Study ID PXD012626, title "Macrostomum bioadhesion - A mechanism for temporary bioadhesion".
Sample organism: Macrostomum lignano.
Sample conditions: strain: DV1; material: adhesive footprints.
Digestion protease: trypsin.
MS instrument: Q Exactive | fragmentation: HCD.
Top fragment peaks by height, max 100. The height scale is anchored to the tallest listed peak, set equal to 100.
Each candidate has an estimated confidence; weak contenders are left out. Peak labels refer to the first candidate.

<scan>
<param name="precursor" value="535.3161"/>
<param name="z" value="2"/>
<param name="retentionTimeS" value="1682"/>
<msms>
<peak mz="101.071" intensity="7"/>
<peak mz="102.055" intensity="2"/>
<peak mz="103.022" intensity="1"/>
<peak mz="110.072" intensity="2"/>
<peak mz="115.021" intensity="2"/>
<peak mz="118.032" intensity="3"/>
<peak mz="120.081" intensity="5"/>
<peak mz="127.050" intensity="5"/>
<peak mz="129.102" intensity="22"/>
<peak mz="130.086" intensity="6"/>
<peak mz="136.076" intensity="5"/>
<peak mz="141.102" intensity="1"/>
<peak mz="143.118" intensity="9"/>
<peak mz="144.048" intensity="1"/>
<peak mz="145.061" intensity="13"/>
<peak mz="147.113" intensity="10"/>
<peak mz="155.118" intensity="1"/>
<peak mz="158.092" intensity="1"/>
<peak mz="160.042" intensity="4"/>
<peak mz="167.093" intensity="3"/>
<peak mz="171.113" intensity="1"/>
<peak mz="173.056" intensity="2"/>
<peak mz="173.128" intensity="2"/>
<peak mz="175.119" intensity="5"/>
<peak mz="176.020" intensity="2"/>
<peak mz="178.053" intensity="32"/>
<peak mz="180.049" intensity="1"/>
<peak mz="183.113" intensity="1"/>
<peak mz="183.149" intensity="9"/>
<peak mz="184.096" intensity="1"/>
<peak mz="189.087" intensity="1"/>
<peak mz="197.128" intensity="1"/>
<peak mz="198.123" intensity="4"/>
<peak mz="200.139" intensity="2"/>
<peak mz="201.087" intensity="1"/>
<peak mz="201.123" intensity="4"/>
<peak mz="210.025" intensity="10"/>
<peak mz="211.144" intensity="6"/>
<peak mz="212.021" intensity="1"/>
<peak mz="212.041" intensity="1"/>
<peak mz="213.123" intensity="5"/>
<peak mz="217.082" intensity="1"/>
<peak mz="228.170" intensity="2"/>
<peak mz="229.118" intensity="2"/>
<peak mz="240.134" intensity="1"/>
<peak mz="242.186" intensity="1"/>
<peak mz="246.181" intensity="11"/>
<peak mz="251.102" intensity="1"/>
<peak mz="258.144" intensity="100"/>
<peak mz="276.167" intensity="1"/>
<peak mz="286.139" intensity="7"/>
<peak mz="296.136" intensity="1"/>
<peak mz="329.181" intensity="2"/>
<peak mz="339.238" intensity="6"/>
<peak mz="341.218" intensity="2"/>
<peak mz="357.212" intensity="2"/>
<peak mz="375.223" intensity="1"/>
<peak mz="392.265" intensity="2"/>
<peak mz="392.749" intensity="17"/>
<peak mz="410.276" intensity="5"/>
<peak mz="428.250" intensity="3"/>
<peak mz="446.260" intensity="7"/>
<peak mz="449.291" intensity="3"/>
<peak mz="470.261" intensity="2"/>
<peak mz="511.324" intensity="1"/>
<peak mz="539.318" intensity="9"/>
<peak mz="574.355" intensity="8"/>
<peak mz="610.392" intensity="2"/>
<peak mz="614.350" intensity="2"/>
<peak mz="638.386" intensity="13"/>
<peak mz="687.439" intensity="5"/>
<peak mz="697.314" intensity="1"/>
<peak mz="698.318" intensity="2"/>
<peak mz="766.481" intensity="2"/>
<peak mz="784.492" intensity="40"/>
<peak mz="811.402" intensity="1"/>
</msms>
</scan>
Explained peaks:
y1 +K 147.113
y2 +V 246.181
y3 +E 375.223
y4 +A 446.260
y5 +K 574.355
y6 +L 687.439
y7 +P 784.492
y7++ 392.749
y8++ +L 449.291
b1 +[Carbamidomethyl]-D 173.056
b2 +L 286.139
y1-H2O 129.102
y1-NH3 130.086
y2-H2O 228.170
y3-H2O 357.212
y4-H2O 428.250
y7-H2O 766.481
a1 145.061
a2 258.144
internal LP-CO 183.149
internal KA 200.139
internal AE 201.087
internal EV-CO 201.123
internal LP 211.144
internal EV 229.118
internal LK 242.186
internal KAE 329.181
internal PLK 339.238
internal PLKA 410.276
internal PLKAE 539.318
internal PLKAEV 638.386
immonium E 102.055
Peptide: [Carbamidomethyl]-DLPLKAEVK
Chance of being right: 0.85
Modifications: carbamidomethylation on the N-terminus; Monoisotopic mass: 1068.6179 Da; Precursor error: -0.2 ppm; Measured neutral mass: 1068.618 Da